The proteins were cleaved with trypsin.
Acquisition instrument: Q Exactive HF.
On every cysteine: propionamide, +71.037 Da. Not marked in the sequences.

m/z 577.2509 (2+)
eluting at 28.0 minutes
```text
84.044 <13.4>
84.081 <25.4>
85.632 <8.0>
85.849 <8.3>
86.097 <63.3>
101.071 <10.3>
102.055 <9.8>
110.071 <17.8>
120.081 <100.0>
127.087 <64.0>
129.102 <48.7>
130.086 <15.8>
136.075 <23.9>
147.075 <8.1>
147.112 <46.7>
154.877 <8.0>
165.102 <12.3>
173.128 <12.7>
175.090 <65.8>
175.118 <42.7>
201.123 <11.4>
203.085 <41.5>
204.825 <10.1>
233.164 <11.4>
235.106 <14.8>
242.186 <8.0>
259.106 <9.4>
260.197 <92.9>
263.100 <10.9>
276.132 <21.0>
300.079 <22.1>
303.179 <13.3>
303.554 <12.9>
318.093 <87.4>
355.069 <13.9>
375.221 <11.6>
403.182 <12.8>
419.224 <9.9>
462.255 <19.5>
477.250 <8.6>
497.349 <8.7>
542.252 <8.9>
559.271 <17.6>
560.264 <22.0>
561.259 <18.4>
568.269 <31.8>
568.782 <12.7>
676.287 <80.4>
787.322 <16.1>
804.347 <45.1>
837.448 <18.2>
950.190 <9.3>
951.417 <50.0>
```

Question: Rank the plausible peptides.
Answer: AMFQDEEQR, probability 99%

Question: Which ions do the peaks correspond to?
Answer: y1+ (175.12), y2+ (303.18), y4+ (561.26), y5+ (676.29), y6+ (804.35), y7+ (951.42), b2+ (203.09), y6-NH3+ (787.32), a2+ (175.09), immonium E-H2O (84.04), immonium Q (101.07), immonium E (102.06), immonium F (120.08)

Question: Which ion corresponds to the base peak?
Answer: m/z 120.081: immonium F, the immonium ion of phenylalanine.

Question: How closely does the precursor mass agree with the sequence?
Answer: Calc. m/z 577.2508, error +0.2 ppm.

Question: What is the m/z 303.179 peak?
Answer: It is y2+ at m/z 303.179: the last 2 residues (QR), charge 1+.

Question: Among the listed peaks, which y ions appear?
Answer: y1, y2, y4, y5, y6 and y7.